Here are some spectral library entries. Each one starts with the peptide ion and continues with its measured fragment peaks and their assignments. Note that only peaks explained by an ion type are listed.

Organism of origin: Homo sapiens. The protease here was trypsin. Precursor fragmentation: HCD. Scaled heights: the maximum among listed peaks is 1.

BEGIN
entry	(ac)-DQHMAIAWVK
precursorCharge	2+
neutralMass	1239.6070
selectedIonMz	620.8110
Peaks
peak_mz 110.0713, i 0.920, label imm. H
peak_mz 129.1022, i 0.362, label y1-H2O
peak_mz 130.0501, i 0.123, label a1
peak_mz 130.0863, i 0.385, label y1-NH3
peak_mz 147.1129, i 0.761, label y1
peak_mz 157.1334, i 0.030, label AI-CO internal
peak_mz 159.0917, i 1.000, label imm. W
peak_mz 185.1293, i 0.047, label AI internal
peak_mz 203.0830, i 0.036, label MA internal
peak_mz 230.1281, i 0.041, label AW-CO internal
peak_mz 246.1810, i 0.349, label y2
peak_mz 256.1656, i 0.070, label AIA internal
peak_mz 258.1247, i 0.184, label AW internal
peak_mz 268.0941, i 0.054, label b2-H2O
peak_mz 269.1069, i 0.105, label HM internal
peak_mz 286.1054, i 0.069, label b2
peak_mz 316.1691, i 0.086, label MAI internal
peak_mz 340.1433, i 0.111, label HMA internal
peak_mz 371.2077, i 0.035, label IAW internal
peak_mz 387.2047, i 0.120, label MAIA internal
peak_mz 395.1709, i 0.059, label a3
peak_mz 405.1519, i 0.191, label b3-H2O
peak_mz 406.1317, i 0.036, label b3-NH3
peak_mz 414.2534, i 0.045, label y3-H2O
peak_mz 423.1622, i 0.553, label b3
peak_mz 432.2617, i 0.210, label y3
peak_mz 442.2415, i 0.064, label AIAW internal
peak_mz 478.2646, i 0.155, label y8²⁺
peak_mz 503.2997, i 0.188, label y4
peak_mz 526.2099, i 0.070, label a4
peak_mz 536.1947, i 0.119, label b4-H2O
peak_mz 554.2034, i 0.390, label b4
peak_mz 607.2294, i 0.278, label b5-H2O
peak_mz 616.3821, i 0.072, label y5
peak_mz 625.2392, i 0.710, label b5
peak_mz 687.4188, i 0.271, label y6
peak_mz 720.3116, i 0.137, label b6-H2O
peak_mz 738.3231, i 0.457, label b6
peak_mz 791.3464, i 0.117, label b7-H2O
peak_mz 818.4592, i 0.319, label y7
peak_mz 955.5138, i 0.158, label y8
END
Confidence: very high, 99%

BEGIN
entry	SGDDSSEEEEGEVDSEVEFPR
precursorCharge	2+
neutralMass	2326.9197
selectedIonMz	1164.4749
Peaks
peak_mz 145.0609, i 0.055, label b2
peak_mz 175.1199, i 0.171, label y1
peak_mz 203.0669, i 0.054, label DS internal
peak_mz 217.0830, i 0.026, label SE internal
peak_mz 241.0834, i 0.060, label EE-H2O internal
peak_mz 255.1455, i 0.094, label y2-NH3
peak_mz 259.0932, i 0.083, label EE internal
peak_mz 260.0895, i 0.124, label b3
peak_mz 272.1728, i 0.793, label y2
peak_mz 288.0836, i 0.026, label GDD internal
peak_mz 318.0947, i 0.024, label DDS internal
peak_mz 328.1146, i 0.048, label SEE-H2O internal
peak_mz 346.1252, i 0.062, label SEE internal
peak_mz 357.1046, i 0.086, label b4-H2O
peak_mz 375.1153, i 0.187, label b4
peak_mz 388.1353, i 0.055, label EEE internal
peak_mz 402.2153, i 0.023, label y3-NH3
peak_mz 419.2419, i 0.772, label y3
peak_mz 444.1367, i 0.123, label b5-H2O
peak_mz 462.1497, i 0.168, label b5
peak_mz 475.1687, i 0.027, label SEEE internal
peak_mz 530.2729, i 0.046, label y4-H2O
peak_mz 531.1699, i 0.072, label b6-H2O
peak_mz 548.2851, i 0.591, label y4
peak_mz 549.1809, i 0.065, label b6
peak_mz 647.3533, i 0.537, label y5
peak_mz 660.2157, i 0.175, label b7-H2O
peak_mz 678.2236, i 0.147, label b7
peak_mz 776.3980, i 0.191, label y6
peak_mz 789.2534, i 0.173, label b8-H2O
peak_mz 807.2701, i 0.154, label b8
peak_mz 863.4297, i 0.602, label y7
peak_mz 918.3042, i 0.124, label b9-H2O
peak_mz 936.3127, i 0.180, label b9
peak_mz 978.4563, i 0.834, label y8
peak_mz 1047.3347, i 0.103, label b10-H2O
peak_mz 1065.3472, i 0.182, label b10
peak_mz 1077.5240, i 0.593, label y9
peak_mz 1104.3678, i 0.070, label b11-H2O
peak_mz 1122.3722, i 0.060, label b11
peak_mz 1155.4656, i 0.046, label precursor-H2O²⁺
peak_mz 1206.5691, i 0.166, label y10
peak_mz 1233.4076, i 0.056, label b12-H2O
peak_mz 1245.5740, i 0.046, label y11-H2O
peak_mz 1263.5901, i 1.000, label y11
peak_mz 1332.4802, i 0.040, label b13-H2O
peak_mz 1350.4890, i 0.093, label b13
peak_mz 1374.6266, i 0.084, label y12-H2O
peak_mz 1392.6340, i 0.508, label y12
peak_mz 1465.5237, i 0.062, label b14
peak_mz 1503.6741, i 0.066, label y13-H2O
peak_mz 1521.6772, i 0.338, label y13
peak_mz 1632.7130, i 0.046, label y14-H2O
peak_mz 1633.7052, i 0.062, label y14-NH3
peak_mz 1650.7174, i 0.266, label y14
peak_mz 1761.7660, i 0.026, label y15-H2O
peak_mz 1779.7731, i 0.104, label y15
peak_mz 1866.7891, i 0.076, label y16
END
Confidence: very high, 99%

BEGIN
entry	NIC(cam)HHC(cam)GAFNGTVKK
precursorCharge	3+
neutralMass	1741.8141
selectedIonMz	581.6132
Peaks
peak_mz 110.0716, i 0.222, label imm. H
peak_mz 120.0810, i 0.113, label imm. F
peak_mz 129.1024, i 0.777, label y1-H2O
peak_mz 130.0865, i 0.190, label y1-NH3
peak_mz 133.0430, i 0.107, label imm. C(cam)
peak_mz 147.1129, i 0.271, label y1
peak_mz 200.1394, i 1.000, label a2
peak_mz 228.1343, i 0.138, label b2
peak_mz 228.1721, i 0.061, label VK internal
peak_mz 257.1981, i 0.057, label y2-H2O
peak_mz 275.2073, i 0.208, label y2
peak_mz 289.0973, i 0.023, label C(cam)GA internal
peak_mz 298.0966, i 0.210, label C(cam)H internal
peak_mz 374.2783, i 0.051, label y3
peak_mz 397.2327, i 0.025, label y7²⁺
peak_mz 411.6617, i 0.025, label b6²⁺
peak_mz 435.1595, i 0.058, label C(cam)HH internal
peak_mz 440.1741, i 0.075, label b7²⁺
peak_mz 467.1761, i 0.024, label b8-NH3²⁺
peak_mz 475.3266, i 0.020, label y4
peak_mz 475.6905, i 0.144, label b8²⁺
peak_mz 532.3424, i 0.096, label y5
peak_mz 541.2817, i 0.079, label y10²⁺
peak_mz 543.5974, i 0.113, label y14³⁺
peak_mz 549.2319, i 0.056, label b9²⁺
peak_mz 575.6073, i 0.048, label precursor-H2O³⁺
peak_mz 575.9388, i 0.126, label precursor-NH3³⁺
peak_mz 606.2440, i 0.041, label b10²⁺
peak_mz 609.8047, i 0.172, label y11²⁺
peak_mz 634.2880, i 0.024, label a5
peak_mz 634.7583, i 0.071, label b11²⁺
peak_mz 646.3880, i 0.149, label y6
peak_mz 662.2869, i 0.074, label b5
peak_mz 676.2756, i 0.155, label b12-H2O²⁺
peak_mz 678.3423, i 0.138, label y12²⁺
peak_mz 685.2897, i 0.070, label b12²⁺
peak_mz 725.8110, i 0.023, label b13-H2O²⁺
peak_mz 749.3556, i 0.067, label y13-H2O²⁺
peak_mz 749.8396, i 0.138, label y13-NH3²⁺
peak_mz 750.3414, i 0.144, label y13-NH3²⁺ iso1
peak_mz 758.3494, i 0.574, label y13²⁺
peak_mz 793.4575, i 0.143, label y7
peak_mz 814.8964, i 0.049, label y14²⁺
peak_mz 864.4799, i 0.040, label y8
peak_mz 921.5160, i 0.108, label y9
peak_mz 950.3702, i 0.058, label b8
peak_mz 1081.5491, i 0.089, label y10
peak_mz 1218.6188, i 0.102, label y11
END
Confidence: very high, 99%